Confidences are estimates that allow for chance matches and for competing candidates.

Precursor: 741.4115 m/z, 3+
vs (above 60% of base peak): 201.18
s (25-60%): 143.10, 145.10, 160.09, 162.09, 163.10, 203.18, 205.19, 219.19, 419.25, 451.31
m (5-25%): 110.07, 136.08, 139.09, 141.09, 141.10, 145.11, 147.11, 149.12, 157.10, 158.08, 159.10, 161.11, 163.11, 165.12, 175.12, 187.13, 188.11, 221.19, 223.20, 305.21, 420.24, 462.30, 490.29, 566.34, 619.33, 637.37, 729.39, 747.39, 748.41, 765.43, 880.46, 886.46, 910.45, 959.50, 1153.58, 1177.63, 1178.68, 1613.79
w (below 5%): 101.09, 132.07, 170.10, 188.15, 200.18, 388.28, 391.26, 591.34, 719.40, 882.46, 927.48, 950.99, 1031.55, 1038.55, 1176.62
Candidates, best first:
* [iTRAQ8plex]-NAEQYK[iTRAQ8plex]DQADK[iTRAQ8plex] (0.99)
Monoisotopic mass: 2221.2107 Da
Error: +0.9 ppm
Bonds covered: 10 of 10
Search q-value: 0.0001
Protein: Myosin-9 (MYH9, P35579)
Protein positions: 1857-1867
Neutral mass: 2221.213 Da
Stretches of unproven order: none
Fragment ions: y_1 451.31; y_2 566.34; y_3 637.37; y_4 765.43; y_5 880.46; b_1 419.25; b_2 490.29; b_3 619.33; b_4 747.39; b_5 910.45; b_7^2 729.39; b_10^2 886.46; y_4-NH3 748.41; a_1 391.26; a_2 462.30; a_3 591.34; a_5 882.46; imm Y 136.08; intact tag 305.21

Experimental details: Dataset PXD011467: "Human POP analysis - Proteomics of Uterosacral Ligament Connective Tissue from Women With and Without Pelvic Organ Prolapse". In terms of species, the sample is from Homo sapiens. For digestion, trypsin was used. Analysis was carried out on Q Exactive.